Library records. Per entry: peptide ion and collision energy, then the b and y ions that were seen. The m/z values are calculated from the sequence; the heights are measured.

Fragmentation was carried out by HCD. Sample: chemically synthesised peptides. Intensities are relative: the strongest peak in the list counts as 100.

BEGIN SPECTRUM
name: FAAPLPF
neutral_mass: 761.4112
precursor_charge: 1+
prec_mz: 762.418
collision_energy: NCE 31
Peak m/z|Rel. Int. (%)|ion
544.313|2|y5
500.287|6|b5
473.276|6|y4
387.203|11|b4
376.223|3|y3
290.150|8|b3
263.139|100|y2
219.113|9|b2
END SPECTRUM

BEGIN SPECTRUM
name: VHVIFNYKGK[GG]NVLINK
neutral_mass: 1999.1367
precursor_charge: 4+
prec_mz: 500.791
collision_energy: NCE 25
Peak m/z|Rel. Int. (%)|ion
999.595|2|y8
873.462|5|b7
832.978|4|y13 2+
813.959|4|b13 2+
776.436|30|y12 2+
757.417|9|b12 2+
710.398|11|b6
707.883|10|b11 2+
702.902|18|y11 2+
650.862|9|b10 2+
645.880|19|y10 2+
634.363|7|y15 3+
596.355|16|b5
588.677|6|y14 3+
586.392|11|y5
580.670|2|b14 3+
564.348|12|y9 2+
555.654|5|y13 3+
542.975|8|b13 3+
517.960|3|y12 3+
505.281|29|b12 3+
487.324|100|y4
468.937|2|y11 3+
449.287|22|b4
434.244|3|b10 3+
374.240|57|y3
355.703|2|b6 2+
336.203|23|b3
293.700|3|y5 2+
261.156|33|y2
244.166|4|y4 2+
237.135|46|b2
147.113|8|y1
END SPECTRUM

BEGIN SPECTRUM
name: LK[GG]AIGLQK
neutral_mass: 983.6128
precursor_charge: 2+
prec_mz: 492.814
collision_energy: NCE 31
Peak m/z|Rel. Int. (%)|ion
871.536|26|y7
838.515|3|b7
710.456|12|b6
629.398|100|y6
597.372|14|b5
558.361|19|y5
540.350|4|b4
445.277|27|y4
436.272|21|y7 2+
427.266|15|b3
388.255|2|y3
356.229|12|b2
275.171|11|y2
147.113|20|y1
END SPECTRUM

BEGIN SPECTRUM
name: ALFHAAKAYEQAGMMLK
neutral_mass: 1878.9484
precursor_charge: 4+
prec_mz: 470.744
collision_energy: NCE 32
Peak m/z|Rel. Int. (%)|ion
1141.538|6|y10
1070.501|4|y9
973.525|4|b9
810.462|4|b8
739.425|10|b7
706.357|4|y13 2+
651.336|27|b12 2+
650.336|59|y6
635.320|10|y11 2+
615.817|14|b11 2+
611.330|27|b6
579.299|100|y5
565.950|6|y15 3+
551.788|29|b10 2+
540.293|16|b5
522.278|35|y4
516.927|22|y14 3+
487.266|10|b9 2+
469.256|16|b4
391.237|49|y3
261.643|4|y4 2+
260.197|59|y2
185.128|33|b2
147.113|71|y1
END SPECTRUM

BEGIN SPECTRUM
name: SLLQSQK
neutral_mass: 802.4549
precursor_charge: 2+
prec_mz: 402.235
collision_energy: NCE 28
Peak m/z|Rel. Int. (%)|ion
716.430|3|y6
603.346|100|y5
490.262|24|y4
362.203|28|y3
358.719|2|y6 2+
314.207|3|b3
302.177|8|y5 2+
275.171|4|y2
201.123|38|b2
147.113|8|y1
END SPECTRUM

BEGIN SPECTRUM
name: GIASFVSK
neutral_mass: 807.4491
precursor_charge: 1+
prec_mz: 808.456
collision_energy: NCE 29
Peak m/z|Rel. Int. (%)|ion
662.351|34|b7
638.351|82|y6
575.319|86|b6
567.314|61|y5
480.282|49|y4
476.250|51|b5
333.213|100|y3
329.182|10|b4
242.150|11|b3
234.145|46|y2
147.113|7|y1
END SPECTRUM

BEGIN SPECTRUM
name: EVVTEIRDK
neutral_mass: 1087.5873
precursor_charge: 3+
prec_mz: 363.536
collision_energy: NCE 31
Peak m/z|Rel. Int. (%)|ion
860.484|1|y7
761.415|76|y6
660.367|72|y5
531.325|100|y4
430.745|13|y7 2+
418.241|18|y3
381.211|66|y6 2+
330.687|12|y5 2+
266.166|7|y4 2+
262.140|4|y2
229.118|2|b2
147.113|21|y1
END SPECTRUM

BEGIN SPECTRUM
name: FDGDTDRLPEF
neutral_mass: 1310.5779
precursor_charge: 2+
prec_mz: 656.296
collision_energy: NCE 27
Peak m/z|Rel. Int. (%)|ion
1164.517|43|y10
1146.506|28|b10
1049.490|100|y9
992.468|15|y8
920.411|76|b8
877.441|46|y7
807.327|25|b7
776.394|24|y6
661.367|13|y5
651.226|2|b6
573.757|19|b10 2+
536.199|3|b5
525.249|2|y9 2+
509.235|16|b9 2+
505.266|7|y4
460.709|8|b8 2+
435.151|16|b4
404.167|1|b7 2+
392.182|83|y3
320.124|15|b3
295.129|4|y2
263.103|70|b2
166.086|40|y1
END SPECTRUM

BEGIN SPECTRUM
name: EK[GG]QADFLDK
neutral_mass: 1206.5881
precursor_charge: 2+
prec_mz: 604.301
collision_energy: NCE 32
Peak m/z|Rel. Int. (%)|ion
1061.490|3|b8
836.415|100|y7
833.379|4|b6
708.356|88|y6
686.310|3|b5
637.319|45|y5
571.283|2|b4
539.780|16|y8 2+
522.292|52|y4
500.246|10|b3
375.224|30|y3
372.188|16|b2
262.140|71|y2
147.113|33|y1
END SPECTRUM

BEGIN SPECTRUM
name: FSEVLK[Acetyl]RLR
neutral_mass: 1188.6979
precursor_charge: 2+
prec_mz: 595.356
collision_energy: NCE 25
Peak m/z|Rel. Int. (%)|ion
1015.594|41|b8
902.509|24|b7
521.822|10|y8 2+
478.306|26|y7 2+
463.219|14|b4
413.785|100|y6 2+
364.150|10|b3
288.203|24|y2
235.108|11|b2
175.119|67|y1
END SPECTRUM

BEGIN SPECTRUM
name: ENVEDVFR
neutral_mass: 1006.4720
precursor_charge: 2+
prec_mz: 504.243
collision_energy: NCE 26
Peak m/z|Rel. Int. (%)|ion
878.437|3|y7
764.394|43|y6
665.325|100|y5
536.283|81|y4
439.722|1|y7 2+
421.256|26|y3
382.701|7|y6 2+
343.161|4|b3
322.187|32|y2
244.093|26|b2
175.119|11|y1
END SPECTRUM